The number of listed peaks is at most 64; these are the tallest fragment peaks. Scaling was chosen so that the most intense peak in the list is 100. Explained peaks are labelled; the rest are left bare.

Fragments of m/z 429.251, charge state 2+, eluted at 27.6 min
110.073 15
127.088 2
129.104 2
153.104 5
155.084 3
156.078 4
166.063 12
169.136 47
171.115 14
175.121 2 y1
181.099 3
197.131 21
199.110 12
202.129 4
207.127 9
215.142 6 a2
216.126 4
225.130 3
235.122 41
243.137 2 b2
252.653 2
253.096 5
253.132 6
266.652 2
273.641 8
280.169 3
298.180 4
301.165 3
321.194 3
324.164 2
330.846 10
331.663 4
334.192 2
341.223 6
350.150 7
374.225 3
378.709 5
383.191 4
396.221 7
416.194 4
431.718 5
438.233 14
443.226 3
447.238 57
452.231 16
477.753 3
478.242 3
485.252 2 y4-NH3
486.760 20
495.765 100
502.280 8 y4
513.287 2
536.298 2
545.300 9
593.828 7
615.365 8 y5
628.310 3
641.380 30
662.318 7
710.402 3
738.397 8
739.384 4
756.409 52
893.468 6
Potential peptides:
- EIIQQAR (likely, 80%)
- something else (unlikely, 20%)
Measured neutral mass: 856.487 Da

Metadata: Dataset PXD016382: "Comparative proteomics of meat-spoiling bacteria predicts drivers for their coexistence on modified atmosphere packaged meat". The sample: material: bacterial cells; medium: meat simulation medium; time: exponential growth phase. Digestion was done with trypsin. Instrument used: Q Exactive HF-X. Fragmentation used: HCD.